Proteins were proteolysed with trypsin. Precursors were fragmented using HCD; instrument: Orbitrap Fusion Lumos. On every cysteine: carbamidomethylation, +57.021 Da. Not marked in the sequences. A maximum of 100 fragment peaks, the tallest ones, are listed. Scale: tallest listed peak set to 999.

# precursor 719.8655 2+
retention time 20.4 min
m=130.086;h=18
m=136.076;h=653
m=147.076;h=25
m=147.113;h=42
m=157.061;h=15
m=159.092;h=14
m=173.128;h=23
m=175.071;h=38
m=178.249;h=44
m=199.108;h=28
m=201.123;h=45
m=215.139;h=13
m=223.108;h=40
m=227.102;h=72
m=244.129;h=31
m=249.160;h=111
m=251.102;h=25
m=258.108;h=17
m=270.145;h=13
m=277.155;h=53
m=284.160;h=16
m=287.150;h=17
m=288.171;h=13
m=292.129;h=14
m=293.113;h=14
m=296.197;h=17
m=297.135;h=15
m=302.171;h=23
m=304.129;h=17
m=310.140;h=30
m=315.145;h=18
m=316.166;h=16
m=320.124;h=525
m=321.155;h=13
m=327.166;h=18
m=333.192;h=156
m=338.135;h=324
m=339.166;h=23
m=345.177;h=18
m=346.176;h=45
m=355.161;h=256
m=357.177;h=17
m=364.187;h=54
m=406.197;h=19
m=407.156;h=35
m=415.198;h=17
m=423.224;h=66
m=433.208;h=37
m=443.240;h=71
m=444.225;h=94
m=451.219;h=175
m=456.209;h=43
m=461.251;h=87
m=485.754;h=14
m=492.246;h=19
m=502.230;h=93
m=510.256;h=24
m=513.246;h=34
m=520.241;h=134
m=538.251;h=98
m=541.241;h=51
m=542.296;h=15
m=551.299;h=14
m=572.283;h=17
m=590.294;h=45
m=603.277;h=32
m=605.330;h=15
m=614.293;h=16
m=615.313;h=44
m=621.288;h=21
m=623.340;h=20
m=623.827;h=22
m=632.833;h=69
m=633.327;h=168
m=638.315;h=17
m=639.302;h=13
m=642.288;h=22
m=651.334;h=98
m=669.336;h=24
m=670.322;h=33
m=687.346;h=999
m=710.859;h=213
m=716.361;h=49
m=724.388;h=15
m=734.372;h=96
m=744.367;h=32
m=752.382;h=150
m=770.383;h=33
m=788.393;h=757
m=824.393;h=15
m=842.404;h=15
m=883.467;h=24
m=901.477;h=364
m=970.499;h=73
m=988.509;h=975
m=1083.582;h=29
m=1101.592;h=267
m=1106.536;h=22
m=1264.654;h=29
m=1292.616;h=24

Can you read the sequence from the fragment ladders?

Precursor: m/z 719.8655; charge: 2+; neutral mass: 1437.716 Da.

Take water plus a proton (19.018) as the start and read the y series from the C-terminus:
y1 147.113: +128.095 = K
y2 333.192: +186.079 = W
y3 461.251: +128.059 = Q
y4 590.294: +129.043 = E
y5 687.346: +97.052 = P
y6 788.393: +101.047 = T
y7 901.477: +113.084 = L/I
y8 988.509: +87.032 = S
y9 1101.592: +113.083 = L/I
y10 1264.654: +163.062 = Y
End of the y ladder to MH+: 174.07 = tentatively S + S

b series, N-terminal end first, starting from the mass of a proton (1.007):
b2 175.071: +174.064 = tentatively S + S
b3 338.135: +163.064 = Y
b4 451.219: +113.084 = L/I
b5 538.251: +87.032 = S
b6 651.334: +113.083 = L/I
b7 752.382: +101.048 = T
b(n) 1106.536: +354.154 = a gap, left open
b(n) 1292.616: +186.080 = W
From: last b ion; to: whole peptide (MH+ - H2O); difference: 128.10 = K

What the steps support is [174.064 Da]YLSLTPEQWK; they leave the rest open. L = Leu or Ile.

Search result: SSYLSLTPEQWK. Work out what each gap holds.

SS accounts for the 174.064 gap (calc. 174.064).
The peptide's calculated mass is 1437.714 Da.

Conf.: 99%
Ions assigned:
  130.086 y1-NH3
  136.076 immonium Y
  147.076 a2
  147.113 y1
  157.061 b2-H2O
  159.092 immonium W
  173.128 LS-CO internal
  175.071 b2
  199.108 TP internal
  201.123 LS internal
  215.139 LT internal
  223.108 SY-CO internal
  227.102 PE internal
  249.160 YL-CO internal
  251.102 SY internal
  258.108 EQ internal
  277.155 YL internal
  284.160 SLT-H2O internal
  287.150 QW-CO internal
  302.171 SLT internal
  310.140 a3
  315.145 QW internal
  316.166 y2-NH3
  320.124 b3-H2O
  333.192 y2
  338.135 b3
  346.176 SYL-H2O internal
  355.161 PEQ internal
  364.187 SYL internal
  423.224 a4
  433.208 b4-H2O
  443.240 y3-H2O
  444.225 y3-NH3
  451.219 b4
  456.209 TPEQ internal
  461.251 y3
  485.754 y8-H2O^2
  510.256 a5
  520.241 b5-H2O
  538.251 b5
  541.241 PEQW internal
  542.296 y9-H2O^2
  551.299 y9^2
  572.283 y4-H2O
  590.294 y4
  623.340 a6
  623.827 y10-H2O^2
  632.833 y10^2
  633.327 b6-H2O
  651.334 b6
  669.336 y5-H2O
  670.322 y5-NH3
  687.346 y5
  710.859 prec-H2O^2
  724.388 a7
  734.372 b7-H2O
  752.382 b7
  770.383 y6-H2O
  788.393 y6
  883.467 y7-H2O
  901.477 y7
  970.499 y8-H2O
  988.509 y8
  1083.582 y9-H2O
  1101.592 y9
  1106.536 b10
  1264.654 y10
  1292.616 b11